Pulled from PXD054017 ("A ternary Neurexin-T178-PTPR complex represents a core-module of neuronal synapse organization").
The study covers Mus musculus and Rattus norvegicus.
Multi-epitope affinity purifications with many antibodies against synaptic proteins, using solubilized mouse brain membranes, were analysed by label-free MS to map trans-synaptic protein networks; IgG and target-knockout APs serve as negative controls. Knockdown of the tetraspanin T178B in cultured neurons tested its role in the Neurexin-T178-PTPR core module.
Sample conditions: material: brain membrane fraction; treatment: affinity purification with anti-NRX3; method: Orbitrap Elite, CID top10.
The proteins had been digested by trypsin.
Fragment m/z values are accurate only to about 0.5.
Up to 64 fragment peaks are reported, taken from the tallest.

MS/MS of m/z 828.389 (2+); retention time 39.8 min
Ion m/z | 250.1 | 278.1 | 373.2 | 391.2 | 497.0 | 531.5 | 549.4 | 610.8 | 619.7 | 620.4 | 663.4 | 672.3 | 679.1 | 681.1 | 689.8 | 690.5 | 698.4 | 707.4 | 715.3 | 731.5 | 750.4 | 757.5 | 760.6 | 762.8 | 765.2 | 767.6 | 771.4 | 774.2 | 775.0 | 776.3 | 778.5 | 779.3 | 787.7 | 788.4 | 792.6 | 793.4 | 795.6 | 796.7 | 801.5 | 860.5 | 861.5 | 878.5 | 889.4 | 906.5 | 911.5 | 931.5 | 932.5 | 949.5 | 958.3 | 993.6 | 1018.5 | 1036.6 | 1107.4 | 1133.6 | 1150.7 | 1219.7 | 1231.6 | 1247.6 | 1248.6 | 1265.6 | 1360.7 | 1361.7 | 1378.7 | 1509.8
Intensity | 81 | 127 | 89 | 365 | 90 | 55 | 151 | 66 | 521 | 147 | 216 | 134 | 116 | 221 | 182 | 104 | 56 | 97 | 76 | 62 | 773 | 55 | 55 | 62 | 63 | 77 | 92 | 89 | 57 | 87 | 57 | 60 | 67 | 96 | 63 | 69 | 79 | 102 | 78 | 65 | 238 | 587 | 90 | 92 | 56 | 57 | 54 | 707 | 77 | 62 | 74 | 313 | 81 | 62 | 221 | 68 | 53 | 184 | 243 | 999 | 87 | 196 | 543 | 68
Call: NYIS(fo)NSAQSNGTLMK
Est. probability: 0.80
Runners-up: (fo)-NYISNSAQSNGTLMK 0.10
Same sequence; the site is what is uncertain.
Neutral mass: 1654.763 Da
Ion assignments (top candidate): a2 = 250.1, y2 or b2 = 278.1, b3-18 = 373.2, y3 or b3 = 391.2, y5 = 549.4, b5 = 620.4, y6 = 663.4, y13^2 = 689.8, b6 = 707.4, y7 = 750.4, y14^2 = 771.4, b7 = 778.5, y8-18 = 860.5, y8-17 = 861.5, y8 = 878.5, b8-17 = 889.4, b8 = 906.5, y9-18 = 931.5, y9 = 949.5, b9 = 993.6, y10-18 = 1018.5, y10 = 1036.6, y11-17 = 1133.6, y11 = 1150.7, b12-18 or y12-18 = 1247.6, y12-17 or b12-17 = 1248.6, y12 = 1265.6, y13-18 or b13-18 = 1360.7, b13-17 or y13-17 = 1361.7, y13 = 1378.7, b14 = 1509.8